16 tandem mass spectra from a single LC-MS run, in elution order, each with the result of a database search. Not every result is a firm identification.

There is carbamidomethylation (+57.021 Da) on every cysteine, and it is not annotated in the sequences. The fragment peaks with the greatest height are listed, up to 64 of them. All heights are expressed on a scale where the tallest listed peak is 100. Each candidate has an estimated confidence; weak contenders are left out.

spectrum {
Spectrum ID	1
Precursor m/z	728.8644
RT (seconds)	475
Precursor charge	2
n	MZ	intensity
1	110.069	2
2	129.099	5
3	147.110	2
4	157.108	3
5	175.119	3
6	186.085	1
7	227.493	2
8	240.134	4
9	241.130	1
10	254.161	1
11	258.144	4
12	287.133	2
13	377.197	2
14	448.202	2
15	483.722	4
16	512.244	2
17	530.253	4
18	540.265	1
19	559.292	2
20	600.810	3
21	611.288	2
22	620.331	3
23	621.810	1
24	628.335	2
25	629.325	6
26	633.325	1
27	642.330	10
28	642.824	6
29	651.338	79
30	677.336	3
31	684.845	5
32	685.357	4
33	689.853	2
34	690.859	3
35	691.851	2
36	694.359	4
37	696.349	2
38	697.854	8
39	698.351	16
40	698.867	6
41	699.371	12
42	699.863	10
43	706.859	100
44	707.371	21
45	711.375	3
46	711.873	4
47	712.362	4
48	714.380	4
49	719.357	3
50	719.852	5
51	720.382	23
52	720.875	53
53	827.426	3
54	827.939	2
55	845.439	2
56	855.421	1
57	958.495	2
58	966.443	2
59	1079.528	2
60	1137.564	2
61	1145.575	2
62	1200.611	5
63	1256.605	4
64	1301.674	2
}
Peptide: GRHEAESQALTEK at M+1 (confidence 0.40)
Annotation: 377.197 [y3], 621.810 [y11^2+], 699.863 [y12^2+], 448.202 [b8^2+], 966.443 [b9], 483.722 [b9^2+], 1079.528 [b10], 540.265 [b10^2+], 258.144 [y2-18], 958.495 [y9-18], 690.859 [y12-18^2+], 719.357 [precursor-18^2+], 719.852 [precursor-17^2+], 110.069 [immonium H]

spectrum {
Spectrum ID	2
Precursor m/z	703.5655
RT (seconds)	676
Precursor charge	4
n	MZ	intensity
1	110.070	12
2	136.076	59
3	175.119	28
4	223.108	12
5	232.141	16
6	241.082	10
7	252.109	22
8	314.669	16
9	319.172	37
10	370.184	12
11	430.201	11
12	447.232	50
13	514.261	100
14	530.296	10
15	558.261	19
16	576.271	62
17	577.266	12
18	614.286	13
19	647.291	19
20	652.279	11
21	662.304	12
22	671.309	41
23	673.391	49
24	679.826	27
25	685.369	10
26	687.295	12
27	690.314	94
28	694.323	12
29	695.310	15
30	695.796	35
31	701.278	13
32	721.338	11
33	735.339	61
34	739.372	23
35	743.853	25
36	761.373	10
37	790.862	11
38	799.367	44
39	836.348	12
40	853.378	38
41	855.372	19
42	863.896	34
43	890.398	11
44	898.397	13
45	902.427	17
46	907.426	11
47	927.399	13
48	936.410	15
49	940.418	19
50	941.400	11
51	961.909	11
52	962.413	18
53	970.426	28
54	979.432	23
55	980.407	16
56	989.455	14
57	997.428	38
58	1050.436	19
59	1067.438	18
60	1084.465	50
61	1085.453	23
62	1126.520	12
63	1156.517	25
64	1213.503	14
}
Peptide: LREDPQYSHTNQQESGSYNEQSGR at M+1 (confidence 0.99)
Annotation: 175.119 [y1], 232.141 [y2], 319.172 [y3], 447.232 [y4], 576.271 [y5], 690.314 [y6], 853.378 [y7], 940.418 [y8], 997.428 [y9], 1084.465 [y10], 1213.503 [y11], 514.261 [b4], 739.372 [b6], 370.184 [b6^2+], 902.427 [b7], 989.455 [b8], 1126.520 [b9], 614.286 [b10^2+], 671.309 [b11^2+], 735.339 [b12^2+], 799.367 [b13^2+], 863.896 [b14^2+], 979.432 [b17^2+], 430.201 [y4-17], 558.261 [y5-18], 836.348 [y7-17], 980.407 [y9-17], 1067.438 [y10-17], 662.304 [b11-18^2+], 790.862 [b13-17^2+], 855.372 [b14-17^2+], 898.397 [b15-18^2+], 927.399 [b16-17^2+], 970.426 [b17-18^2+], 110.070 [immonium H], 136.076 [immonium Y]

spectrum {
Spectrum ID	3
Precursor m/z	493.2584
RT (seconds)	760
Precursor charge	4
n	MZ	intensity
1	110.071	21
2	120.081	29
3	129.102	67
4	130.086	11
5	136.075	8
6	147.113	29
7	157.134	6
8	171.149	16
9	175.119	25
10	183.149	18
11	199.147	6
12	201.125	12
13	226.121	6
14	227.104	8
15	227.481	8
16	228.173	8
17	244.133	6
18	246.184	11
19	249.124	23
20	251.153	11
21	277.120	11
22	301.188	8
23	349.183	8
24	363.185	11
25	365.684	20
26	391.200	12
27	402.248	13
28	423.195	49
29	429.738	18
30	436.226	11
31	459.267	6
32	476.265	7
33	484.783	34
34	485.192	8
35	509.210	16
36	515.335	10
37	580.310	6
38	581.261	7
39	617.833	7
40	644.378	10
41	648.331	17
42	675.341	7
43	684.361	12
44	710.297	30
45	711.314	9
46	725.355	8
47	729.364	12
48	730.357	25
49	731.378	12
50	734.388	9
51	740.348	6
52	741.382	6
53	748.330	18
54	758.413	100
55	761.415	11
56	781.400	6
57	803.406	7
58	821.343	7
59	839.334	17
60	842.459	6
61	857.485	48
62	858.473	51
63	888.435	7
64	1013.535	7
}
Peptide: GEALTGAPLDNAPKEYPPK at M+2 (confidence 0.55)
Annotation: 147.113 [y1], 761.415 [y6], 858.473 [y7], 429.738 [y7^2+], 129.102 [y1-18], 130.086 [y1-17], 244.133 [y4-17^2+], 136.075 [immonium Y]

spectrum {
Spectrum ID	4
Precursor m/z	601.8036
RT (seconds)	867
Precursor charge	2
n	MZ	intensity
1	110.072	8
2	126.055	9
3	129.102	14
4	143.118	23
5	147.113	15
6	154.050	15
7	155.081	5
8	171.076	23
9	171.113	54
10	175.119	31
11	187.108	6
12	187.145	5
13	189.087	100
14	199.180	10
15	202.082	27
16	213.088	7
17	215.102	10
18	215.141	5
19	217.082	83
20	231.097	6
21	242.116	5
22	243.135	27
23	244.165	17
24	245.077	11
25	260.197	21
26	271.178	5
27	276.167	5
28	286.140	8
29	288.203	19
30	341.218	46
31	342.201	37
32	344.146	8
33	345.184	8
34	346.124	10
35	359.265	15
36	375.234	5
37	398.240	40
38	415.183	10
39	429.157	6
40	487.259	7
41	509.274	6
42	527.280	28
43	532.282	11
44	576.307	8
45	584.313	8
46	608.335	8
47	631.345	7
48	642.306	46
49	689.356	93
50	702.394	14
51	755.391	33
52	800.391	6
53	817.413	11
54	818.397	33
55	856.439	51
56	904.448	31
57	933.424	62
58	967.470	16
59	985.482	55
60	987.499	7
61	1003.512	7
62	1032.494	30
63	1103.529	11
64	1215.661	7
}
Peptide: VAVDEP(ox)GSGLSR (confidence 0.90)
Annotation: 175.119 [y1], 375.234 [y3], 576.307 [y6], 689.356 [y7], 345.184 [y7^2+], 818.397 [y8], 933.424 [y9], 1032.494 [y10], 1103.529 [y11], 171.113 [b2], 800.391 [y8-18], 143.118 [a2], 202.082 [internal-GSG], 286.140 [internal-AVD], 344.146 [internal-VDE], 415.183 [internal-AVDE]

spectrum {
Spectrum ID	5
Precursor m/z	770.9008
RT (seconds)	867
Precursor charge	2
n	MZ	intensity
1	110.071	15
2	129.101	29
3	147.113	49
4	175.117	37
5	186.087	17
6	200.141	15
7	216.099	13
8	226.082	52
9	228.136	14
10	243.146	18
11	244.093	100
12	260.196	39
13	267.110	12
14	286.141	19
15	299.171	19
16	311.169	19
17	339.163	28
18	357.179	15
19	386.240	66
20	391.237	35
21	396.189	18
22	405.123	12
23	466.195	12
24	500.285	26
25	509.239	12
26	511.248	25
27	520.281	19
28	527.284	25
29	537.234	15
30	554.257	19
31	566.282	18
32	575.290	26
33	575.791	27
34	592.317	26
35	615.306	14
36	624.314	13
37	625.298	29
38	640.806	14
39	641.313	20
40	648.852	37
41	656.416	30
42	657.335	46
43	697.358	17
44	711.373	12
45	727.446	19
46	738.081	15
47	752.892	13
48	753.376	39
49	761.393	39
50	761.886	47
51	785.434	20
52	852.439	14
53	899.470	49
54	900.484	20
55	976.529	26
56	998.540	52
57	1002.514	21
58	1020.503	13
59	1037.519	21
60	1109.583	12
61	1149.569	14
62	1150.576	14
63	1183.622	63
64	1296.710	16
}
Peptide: ENLGQVNKHEMLK at M+1 (confidence 0.99)
Annotation: 147.113 [y1], 260.196 [y2], 391.237 [y3], 520.281 [y4], 657.335 [y5], 785.434 [y6], 899.470 [y7], 998.540 [y8], 1183.622 [y10], 592.317 [y10^2+], 1296.710 [y11], 648.852 [y11^2+], 244.093 [b2], 357.179 [b3], 641.313 [b6], 1020.503 [b9], 1149.569 [b10], 575.290 [b10^2+], 640.806 [b11^2+], 697.358 [b12^2+], 129.101 [y1-18], 1109.583 [y9-17], 226.082 [b2-18], 339.163 [b3-18], 396.189 [b4-18], 1002.514 [b9-18], 566.282 [b10-18^2+], 216.099 [a2], 761.393 [precursor-18^2+], 761.886 [precursor-17^2+], 186.087 [internal-GQ], 200.141 [internal-NL-28], 228.136 [internal-NL], 243.146 [internal-NK], 267.110 [internal-HE], 299.171 [internal-LGQ], 110.071 [immonium H], 575.791 [b10^2+ iso1], 1150.576 [b10 iso1]

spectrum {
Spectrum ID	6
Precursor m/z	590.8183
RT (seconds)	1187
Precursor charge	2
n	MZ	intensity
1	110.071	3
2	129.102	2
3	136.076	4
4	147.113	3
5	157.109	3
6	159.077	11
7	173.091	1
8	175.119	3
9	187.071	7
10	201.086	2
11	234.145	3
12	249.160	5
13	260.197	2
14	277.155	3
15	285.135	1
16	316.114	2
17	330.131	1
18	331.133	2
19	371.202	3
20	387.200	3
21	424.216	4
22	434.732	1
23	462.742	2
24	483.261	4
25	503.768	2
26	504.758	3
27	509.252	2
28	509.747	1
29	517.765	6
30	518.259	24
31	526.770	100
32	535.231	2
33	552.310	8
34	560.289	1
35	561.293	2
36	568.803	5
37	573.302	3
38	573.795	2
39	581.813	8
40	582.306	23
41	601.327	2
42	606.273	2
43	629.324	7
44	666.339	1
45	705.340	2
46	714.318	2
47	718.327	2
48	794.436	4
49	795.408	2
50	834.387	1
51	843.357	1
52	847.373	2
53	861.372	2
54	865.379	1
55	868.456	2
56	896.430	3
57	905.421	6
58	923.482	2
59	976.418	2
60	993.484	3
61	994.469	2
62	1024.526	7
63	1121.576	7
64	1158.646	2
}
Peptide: no reliable match

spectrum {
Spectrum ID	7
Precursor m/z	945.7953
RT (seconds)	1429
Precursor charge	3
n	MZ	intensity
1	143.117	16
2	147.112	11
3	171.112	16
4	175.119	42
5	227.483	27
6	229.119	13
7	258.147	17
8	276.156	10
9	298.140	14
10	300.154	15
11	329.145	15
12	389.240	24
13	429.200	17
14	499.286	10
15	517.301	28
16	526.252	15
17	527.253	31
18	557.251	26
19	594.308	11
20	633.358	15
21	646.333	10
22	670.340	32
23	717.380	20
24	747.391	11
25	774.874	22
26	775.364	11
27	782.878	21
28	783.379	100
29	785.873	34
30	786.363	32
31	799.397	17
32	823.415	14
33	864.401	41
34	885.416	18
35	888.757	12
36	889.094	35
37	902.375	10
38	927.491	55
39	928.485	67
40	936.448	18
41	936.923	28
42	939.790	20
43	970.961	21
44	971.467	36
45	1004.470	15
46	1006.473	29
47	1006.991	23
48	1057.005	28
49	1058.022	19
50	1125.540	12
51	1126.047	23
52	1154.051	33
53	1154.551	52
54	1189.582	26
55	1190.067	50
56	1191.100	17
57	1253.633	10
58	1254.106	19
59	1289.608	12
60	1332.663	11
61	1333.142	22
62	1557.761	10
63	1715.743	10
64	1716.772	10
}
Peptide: AVSAQAGHTAPMRPSYSTQEGLAGYQR at M+1 (confidence 0.85)
Annotation: 175.119 [y1], 594.308 [y5], 970.961 [y17^2+], 1006.473 [y18^2+], 1057.005 [y19^2+], 1125.540 [y20^2+], 1154.051 [y21^2+], 1189.582 [y22^2+], 888.757 [y25^3+], 171.112 [b2], 258.147 [b3], 823.415 [b9], 971.467 [b19^2+], 747.391 [y7-17], 1004.470 [y9-17], 143.117 [a2], 939.790 [precursor-17^3+], 300.154 [internal-EGL], 889.094 [y25^3+ iso1], 1126.047 [y20^2+ iso1], 1154.551 [y21^2+ iso1]

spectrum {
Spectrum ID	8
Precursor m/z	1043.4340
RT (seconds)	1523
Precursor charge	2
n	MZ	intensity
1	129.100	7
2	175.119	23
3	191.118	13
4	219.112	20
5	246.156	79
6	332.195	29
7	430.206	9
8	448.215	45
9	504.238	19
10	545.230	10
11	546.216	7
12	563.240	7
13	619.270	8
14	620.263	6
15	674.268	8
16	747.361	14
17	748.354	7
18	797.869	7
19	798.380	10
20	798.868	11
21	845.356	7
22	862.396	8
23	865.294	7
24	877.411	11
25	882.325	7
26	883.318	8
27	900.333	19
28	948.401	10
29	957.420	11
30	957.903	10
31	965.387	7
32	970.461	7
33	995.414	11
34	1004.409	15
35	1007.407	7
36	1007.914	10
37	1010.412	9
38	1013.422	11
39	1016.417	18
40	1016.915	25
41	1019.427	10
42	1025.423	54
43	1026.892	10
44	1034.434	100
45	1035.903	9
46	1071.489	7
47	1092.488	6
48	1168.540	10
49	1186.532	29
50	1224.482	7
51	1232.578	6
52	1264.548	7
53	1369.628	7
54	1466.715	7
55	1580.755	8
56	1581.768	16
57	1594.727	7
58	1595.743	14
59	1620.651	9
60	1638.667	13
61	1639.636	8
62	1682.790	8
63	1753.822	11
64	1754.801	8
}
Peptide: GDRSEELAVNDDLADSDAR with a calcium ion in place of two protons (+37.947 Da) (unlocalised) (confidence 0.90)
Annotation: 175.119 [y1], 246.156 [y2], 448.215 [y4], 563.240 [y5], 747.361 [y7], 900.333 [y8], 957.420 [y17^2+], 545.230 [b5], 674.268 [b6], 1071.489 [b10], 1186.532 [b11], 1638.667 [b15], 430.206 [y4-18], 546.216 [y5-17], 882.325 [y8-18], 883.318 [y8-17], 948.401 [y17-18^2+], 1620.651 [b15-18], 1034.434 [precursor-18^2+]

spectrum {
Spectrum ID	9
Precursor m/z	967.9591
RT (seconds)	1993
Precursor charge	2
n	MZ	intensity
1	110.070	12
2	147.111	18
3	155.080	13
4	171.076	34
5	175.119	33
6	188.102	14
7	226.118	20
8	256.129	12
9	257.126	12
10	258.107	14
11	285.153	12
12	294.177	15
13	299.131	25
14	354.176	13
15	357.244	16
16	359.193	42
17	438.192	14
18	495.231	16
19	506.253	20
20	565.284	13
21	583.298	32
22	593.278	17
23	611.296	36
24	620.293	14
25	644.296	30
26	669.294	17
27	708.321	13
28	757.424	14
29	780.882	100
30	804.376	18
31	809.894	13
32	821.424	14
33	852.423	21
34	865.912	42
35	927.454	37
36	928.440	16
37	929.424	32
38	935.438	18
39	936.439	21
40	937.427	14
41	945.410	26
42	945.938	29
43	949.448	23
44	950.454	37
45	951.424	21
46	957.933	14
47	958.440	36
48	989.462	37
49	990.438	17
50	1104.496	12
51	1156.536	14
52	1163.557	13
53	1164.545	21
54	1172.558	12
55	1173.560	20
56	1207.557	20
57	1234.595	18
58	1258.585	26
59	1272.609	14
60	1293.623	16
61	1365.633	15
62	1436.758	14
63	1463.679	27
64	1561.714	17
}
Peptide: TPQQNSASQQMLNFPDK at M+1 (confidence 0.70)
Annotation: 147.111 [y1], 359.193 [y3], 506.253 [y4], 620.293 [y5], 1207.557 [y10], 1365.633 [y12], 804.376 [y14^2+], 438.192 [b4-17], 958.440 [precursor-18^2+]

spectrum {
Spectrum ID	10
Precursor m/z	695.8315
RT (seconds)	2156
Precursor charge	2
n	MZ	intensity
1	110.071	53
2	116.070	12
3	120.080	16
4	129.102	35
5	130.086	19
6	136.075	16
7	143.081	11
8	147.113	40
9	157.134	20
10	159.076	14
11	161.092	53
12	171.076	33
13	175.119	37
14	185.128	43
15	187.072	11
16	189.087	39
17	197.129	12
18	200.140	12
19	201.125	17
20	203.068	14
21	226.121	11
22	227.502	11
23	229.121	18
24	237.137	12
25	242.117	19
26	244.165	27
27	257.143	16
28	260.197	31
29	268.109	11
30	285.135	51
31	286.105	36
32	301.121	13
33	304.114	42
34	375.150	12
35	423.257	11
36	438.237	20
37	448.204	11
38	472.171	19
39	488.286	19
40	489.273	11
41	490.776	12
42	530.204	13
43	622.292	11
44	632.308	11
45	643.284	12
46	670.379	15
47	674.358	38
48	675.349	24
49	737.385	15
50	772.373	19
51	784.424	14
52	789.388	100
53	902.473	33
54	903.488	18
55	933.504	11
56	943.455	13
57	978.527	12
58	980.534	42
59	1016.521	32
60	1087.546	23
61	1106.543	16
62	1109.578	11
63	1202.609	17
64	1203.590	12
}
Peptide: TSDANIN(deam)WNNLK (confidence 0.55); TSDANINWNN(deam)LK (confidence 0.30); TSDANINWN(deam)NLK (confidence 0.15)
Localization is not certain.
Annotation for the first candidate: 147.113 [y1], 260.197 [y2], 488.286 [y4], 674.358 [y5], 789.388 [y6], 902.473 [y7], 1016.521 [y8], 1087.546 [y9], 189.087 [b2], 304.114 [b3], 375.150 [b4], 129.102 [y1-18], 130.086 [y1-17], 772.373 [y6-17], 171.076 [b2-18], 286.105 [b3-18], 472.171 [b5-17], 161.092 [a2], 159.076 [internal-DA-28], 187.072 [internal-DA], 203.068 [internal-SD]

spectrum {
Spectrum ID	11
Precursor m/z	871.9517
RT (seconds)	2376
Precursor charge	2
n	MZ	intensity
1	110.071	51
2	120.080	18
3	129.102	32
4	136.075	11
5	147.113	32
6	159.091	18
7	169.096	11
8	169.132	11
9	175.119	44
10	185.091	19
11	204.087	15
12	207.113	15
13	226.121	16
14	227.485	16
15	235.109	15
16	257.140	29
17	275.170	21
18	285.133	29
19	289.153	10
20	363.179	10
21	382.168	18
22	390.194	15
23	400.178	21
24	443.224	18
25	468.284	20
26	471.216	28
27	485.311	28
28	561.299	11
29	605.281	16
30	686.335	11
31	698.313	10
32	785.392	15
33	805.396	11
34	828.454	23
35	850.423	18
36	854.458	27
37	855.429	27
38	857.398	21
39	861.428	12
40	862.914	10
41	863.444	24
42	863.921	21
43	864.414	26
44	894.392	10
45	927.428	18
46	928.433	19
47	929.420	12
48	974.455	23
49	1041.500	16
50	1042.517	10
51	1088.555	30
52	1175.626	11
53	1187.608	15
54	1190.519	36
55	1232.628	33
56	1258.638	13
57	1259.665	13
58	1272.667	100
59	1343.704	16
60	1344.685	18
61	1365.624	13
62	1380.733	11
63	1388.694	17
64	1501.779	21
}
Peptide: PSSQAPSGLLSLEAEEK (confidence 0.85)
Annotation: 147.113 [y1], 605.281 [y5], 805.396 [y7], 1175.626 [y11], 1272.667 [y12], 1343.704 [y13], 185.091 [b2], 400.178 [b4], 471.216 [b5], 129.102 [y1-18], 382.168 [b4-18], 443.224 [a5], 863.444 [precursor-17^2+], 468.284 [internal-PSGLL]

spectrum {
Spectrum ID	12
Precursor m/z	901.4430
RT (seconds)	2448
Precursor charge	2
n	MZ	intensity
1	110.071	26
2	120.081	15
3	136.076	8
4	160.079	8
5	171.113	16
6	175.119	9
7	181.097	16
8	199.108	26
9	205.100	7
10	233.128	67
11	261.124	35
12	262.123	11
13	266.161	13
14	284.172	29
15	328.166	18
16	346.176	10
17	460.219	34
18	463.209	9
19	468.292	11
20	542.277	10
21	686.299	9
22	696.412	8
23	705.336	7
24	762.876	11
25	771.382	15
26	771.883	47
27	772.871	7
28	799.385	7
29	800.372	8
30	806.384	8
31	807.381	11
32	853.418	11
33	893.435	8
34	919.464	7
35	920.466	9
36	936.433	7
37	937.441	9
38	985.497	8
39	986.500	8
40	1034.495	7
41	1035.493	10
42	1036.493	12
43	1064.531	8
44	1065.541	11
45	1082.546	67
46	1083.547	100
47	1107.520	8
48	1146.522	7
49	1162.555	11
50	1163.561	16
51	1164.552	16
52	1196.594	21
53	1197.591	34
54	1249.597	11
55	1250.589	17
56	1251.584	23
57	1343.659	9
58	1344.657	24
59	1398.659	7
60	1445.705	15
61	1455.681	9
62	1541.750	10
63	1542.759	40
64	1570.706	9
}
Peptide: PYPTFNPSSDVEALHK (confidence 0.99)
Annotation: 284.172 [y2], 468.292 [y4], 696.412 [y6], 985.497 [y9], 1082.546 [y10], 1196.594 [y11], 1343.659 [y12], 1541.750 [y14], 771.382 [y14^2+], 261.124 [b2], 266.161 [y2-18], 1064.531 [y10-18], 762.876 [y14-17^2+], 799.385 [b7-18], 233.128 [a2], 328.166 [internal-PTF-18], 346.176 [internal-PTF], 460.219 [internal-PTFN], 110.071 [immonium H], 120.081 [immonium F], 136.076 [immonium Y], 986.500 [y9 iso1], 1065.541 [y10-18 iso1]

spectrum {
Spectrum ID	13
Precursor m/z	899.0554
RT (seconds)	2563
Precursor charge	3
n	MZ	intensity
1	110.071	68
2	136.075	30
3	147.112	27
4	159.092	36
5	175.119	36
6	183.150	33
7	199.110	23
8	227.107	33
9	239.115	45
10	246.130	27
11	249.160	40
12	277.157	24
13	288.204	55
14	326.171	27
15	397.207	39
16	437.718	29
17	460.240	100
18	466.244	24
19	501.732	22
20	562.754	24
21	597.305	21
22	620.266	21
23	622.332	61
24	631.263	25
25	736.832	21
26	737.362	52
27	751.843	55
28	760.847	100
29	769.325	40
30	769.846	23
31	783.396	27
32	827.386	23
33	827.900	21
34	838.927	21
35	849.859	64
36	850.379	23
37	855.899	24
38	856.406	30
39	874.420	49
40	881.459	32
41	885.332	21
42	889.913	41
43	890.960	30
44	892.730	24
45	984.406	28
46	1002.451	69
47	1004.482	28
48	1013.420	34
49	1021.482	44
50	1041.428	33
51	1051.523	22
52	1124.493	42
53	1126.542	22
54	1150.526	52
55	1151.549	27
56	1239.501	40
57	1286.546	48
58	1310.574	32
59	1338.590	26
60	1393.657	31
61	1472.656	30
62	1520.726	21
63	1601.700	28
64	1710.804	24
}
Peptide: HTCEQGDGVGPYGWEFHDGVSFGR at M+1 (confidence 0.90)
Annotation: 175.119 [y1], 466.244 [y4], 622.332 [y6], 737.362 [y7], 874.420 [y8], 437.718 [y8^2+], 1021.482 [y9], 1150.526 [y10], 827.386 [y14^2+], 855.899 [y15^2+], 239.115 [b2], 885.332 [b8], 856.406 [y8-18], 769.846 [y13-18^2+], 892.730 [precursor-18^3+], 110.071 [immonium H], 136.075 [immonium Y], 159.092 [immonium W]

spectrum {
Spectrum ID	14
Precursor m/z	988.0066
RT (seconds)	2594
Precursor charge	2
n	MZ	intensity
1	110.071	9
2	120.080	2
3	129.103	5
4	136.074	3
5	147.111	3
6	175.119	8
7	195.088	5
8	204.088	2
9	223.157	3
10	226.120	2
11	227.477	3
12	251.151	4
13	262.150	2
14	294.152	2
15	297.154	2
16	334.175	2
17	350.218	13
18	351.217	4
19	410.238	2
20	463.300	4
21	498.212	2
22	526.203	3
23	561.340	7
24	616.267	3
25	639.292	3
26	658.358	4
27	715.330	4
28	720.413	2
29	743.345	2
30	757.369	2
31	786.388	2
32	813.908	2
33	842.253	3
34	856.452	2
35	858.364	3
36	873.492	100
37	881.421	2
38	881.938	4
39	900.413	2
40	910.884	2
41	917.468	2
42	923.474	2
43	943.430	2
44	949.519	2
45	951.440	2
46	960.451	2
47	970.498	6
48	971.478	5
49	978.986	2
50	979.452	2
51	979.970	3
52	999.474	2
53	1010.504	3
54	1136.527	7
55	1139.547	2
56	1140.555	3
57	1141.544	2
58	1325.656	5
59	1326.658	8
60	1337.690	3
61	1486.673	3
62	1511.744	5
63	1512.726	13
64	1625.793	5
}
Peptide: unassigned

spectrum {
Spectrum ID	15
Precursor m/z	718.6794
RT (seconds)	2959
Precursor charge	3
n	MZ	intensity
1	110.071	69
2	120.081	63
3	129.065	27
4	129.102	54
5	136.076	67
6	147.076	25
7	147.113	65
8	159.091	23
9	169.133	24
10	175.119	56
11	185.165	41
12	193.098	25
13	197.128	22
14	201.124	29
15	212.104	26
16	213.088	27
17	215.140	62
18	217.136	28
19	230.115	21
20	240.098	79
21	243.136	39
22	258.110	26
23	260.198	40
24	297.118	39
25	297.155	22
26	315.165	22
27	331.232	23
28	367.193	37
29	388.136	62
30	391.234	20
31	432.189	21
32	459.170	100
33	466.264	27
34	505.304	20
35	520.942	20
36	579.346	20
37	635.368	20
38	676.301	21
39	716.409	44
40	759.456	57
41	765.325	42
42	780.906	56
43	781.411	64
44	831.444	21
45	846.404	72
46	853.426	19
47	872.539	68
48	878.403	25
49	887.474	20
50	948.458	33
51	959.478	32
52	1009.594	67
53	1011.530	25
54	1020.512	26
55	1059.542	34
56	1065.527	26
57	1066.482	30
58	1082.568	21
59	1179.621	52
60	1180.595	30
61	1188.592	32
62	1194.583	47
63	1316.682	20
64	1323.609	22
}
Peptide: EQGYDPFKEDLDHLVGYK at M+1 (confidence 0.99)
Annotation: 147.113 [y1], 367.193 [y3], 466.264 [y4], 579.346 [y5], 716.409 [y6], 831.444 [y7], 1059.542 [y9], 1188.592 [y10], 1316.682 [y11], 780.906 [y13^2+], 948.458 [y16^2+], 258.110 [b2], 129.102 [y1-18], 147.076 [y2-17^2+], 240.098 [b2-18], 297.118 [b3-18], 230.115 [a2], 110.071 [immonium H], 120.081 [immonium F], 136.076 [immonium Y], 781.411 [y13^2+ iso1]

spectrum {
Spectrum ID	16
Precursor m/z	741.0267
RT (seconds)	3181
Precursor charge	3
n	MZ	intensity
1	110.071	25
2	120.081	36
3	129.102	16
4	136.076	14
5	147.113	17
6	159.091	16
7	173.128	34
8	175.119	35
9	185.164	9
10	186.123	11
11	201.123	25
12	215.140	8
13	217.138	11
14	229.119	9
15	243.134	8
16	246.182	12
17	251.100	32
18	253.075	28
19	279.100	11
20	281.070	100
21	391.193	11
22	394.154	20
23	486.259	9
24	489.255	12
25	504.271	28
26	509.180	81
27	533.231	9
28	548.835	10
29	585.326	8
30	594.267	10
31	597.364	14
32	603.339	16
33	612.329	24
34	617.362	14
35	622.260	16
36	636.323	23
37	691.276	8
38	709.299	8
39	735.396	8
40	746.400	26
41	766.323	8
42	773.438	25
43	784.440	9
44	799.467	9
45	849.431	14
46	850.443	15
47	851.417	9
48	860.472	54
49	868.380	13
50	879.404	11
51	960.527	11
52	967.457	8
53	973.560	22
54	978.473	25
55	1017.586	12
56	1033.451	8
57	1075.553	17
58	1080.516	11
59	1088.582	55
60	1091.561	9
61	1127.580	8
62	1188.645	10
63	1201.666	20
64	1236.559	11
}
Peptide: DYFEEYGKIDTIEIITDR at M+1 (confidence 0.90)
Annotation: 175.119 [y1], 391.193 [y3], 504.271 [y4], 617.362 [y5], 746.400 [y6], 960.527 [y8], 1075.553 [y9], 1188.645 [y10], 279.100 [b2], 486.259 [y4-18], 622.260 [b10-17^2+], 251.100 [a2], 120.081 [immonium F], 136.076 [immonium Y]

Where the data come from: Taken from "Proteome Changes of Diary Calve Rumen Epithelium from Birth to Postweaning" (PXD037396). Origin (species): Bos taurus. Sample details: strain: Holstein; material: rumen epithelium. The proteins were cleaved with trypsin. The instrument in this experiment was Q Exactive HF; ions were fragmented by HCD.